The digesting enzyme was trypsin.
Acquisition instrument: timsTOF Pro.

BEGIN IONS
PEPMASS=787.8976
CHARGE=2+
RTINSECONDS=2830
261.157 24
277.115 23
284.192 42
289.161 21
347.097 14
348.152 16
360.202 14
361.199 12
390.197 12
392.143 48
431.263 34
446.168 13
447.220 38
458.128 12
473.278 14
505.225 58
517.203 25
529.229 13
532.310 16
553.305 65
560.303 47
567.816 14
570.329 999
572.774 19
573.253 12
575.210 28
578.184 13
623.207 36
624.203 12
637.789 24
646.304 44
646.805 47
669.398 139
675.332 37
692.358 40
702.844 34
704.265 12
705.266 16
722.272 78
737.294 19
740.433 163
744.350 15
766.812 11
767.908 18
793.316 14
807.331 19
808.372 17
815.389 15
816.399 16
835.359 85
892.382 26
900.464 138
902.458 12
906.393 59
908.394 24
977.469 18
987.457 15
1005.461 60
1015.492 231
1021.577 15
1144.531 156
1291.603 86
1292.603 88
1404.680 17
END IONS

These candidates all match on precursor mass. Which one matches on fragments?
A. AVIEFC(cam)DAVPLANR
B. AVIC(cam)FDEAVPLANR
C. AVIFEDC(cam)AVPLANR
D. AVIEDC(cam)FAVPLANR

Answer: C (AVIFEDC(cam)AVPLANR). Totals of matched b and y ions: 16 for A, 14 for B, 20 for C and 14 for D.

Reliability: near certain, 99%
Assigned peaks: 261.16 (IF internal) | 277.12 (FE internal) | 284.19 (b(3)+) | 289.16 (y(2)+) | 347.10 (DC(cam)A internal) | 390.20 (IFE internal) | 392.14 (FED internal) | 431.26 (b(4)+) | 446.17 (DC(cam)AV internal) | 473.28 (y(4)+) | 505.23 (IFED internal) | 532.31 (a(5)+) | 553.31 (y(5)-NH3+) | 560.30 (b(5)+) | 570.33 (y(5)+) | 572.77 (y(10)++) | 637.79 (y(11)-NH3++) | 646.30 (y(11)++) | 646.81 (y(11)++ M+1) | 669.40 (y(6)+) | 675.33 (b(6)+) | 702.84 (y(12)++) | 740.43 (y(7)+) | 835.36 (b(7)+) | 900.46 (y(8)+) | 906.39 (b(8)+) | 977.47 (a(9)+) | 987.46 (b(9)-H2O+) | 1005.46 (b(9)+) | 1015.49 (y(9)+) | 1144.53 (y(10)+) | 1291.60 (y(11)+) | 1292.60 (y(11)+ M+1) | 1404.68 (y(12)+)